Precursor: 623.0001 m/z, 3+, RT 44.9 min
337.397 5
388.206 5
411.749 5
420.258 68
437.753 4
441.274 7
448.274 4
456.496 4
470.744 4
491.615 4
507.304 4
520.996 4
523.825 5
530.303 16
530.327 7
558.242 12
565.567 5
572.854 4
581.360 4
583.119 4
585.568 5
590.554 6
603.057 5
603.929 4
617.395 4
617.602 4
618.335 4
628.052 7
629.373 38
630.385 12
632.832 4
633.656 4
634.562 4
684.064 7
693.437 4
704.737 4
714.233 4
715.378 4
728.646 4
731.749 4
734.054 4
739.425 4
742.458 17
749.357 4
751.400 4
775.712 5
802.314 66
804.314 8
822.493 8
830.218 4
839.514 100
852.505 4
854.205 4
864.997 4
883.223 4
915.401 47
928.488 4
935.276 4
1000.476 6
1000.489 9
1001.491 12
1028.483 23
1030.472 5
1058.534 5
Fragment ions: 530.303 -> y4 | 629.373 -> y5 +V | 742.458 -> y6 +L | 839.514 -> y7 +P | 420.258 -> y7^2+ | 558.242 -> b5 | 802.314 -> b7 +ED | 915.401 -> b8 +L | 1028.483 -> b9 +I | 411.749 -> y7-NH3^2+ | 1000.489 -> a9 | 693.437 -> int(PLVNRL)
What it could be:
1. [+42.0106]-GNRGMEDLIPLVNRLQ (good)
Modified residues: acetylation on the N-terminus
Mass error: +0.2 ppm
Explained intensity: 61%
Protein: Dynamin-1 (Dnm1, P39053)
Residues: 2-17
Taxon: Mus musculus
Stretches of unproven order: G1-M5, E6-D7, N13-Q16

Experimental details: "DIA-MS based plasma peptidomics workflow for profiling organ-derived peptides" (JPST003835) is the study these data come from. Sample from Mus musculus. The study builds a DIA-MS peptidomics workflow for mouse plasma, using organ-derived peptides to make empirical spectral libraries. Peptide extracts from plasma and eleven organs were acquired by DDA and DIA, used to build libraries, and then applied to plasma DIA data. Conditions of this sample: material: cerebellum; extract: endogenous peptide extract. Measurement was carried out with no protease digestion. Instrument = timsTOF HT.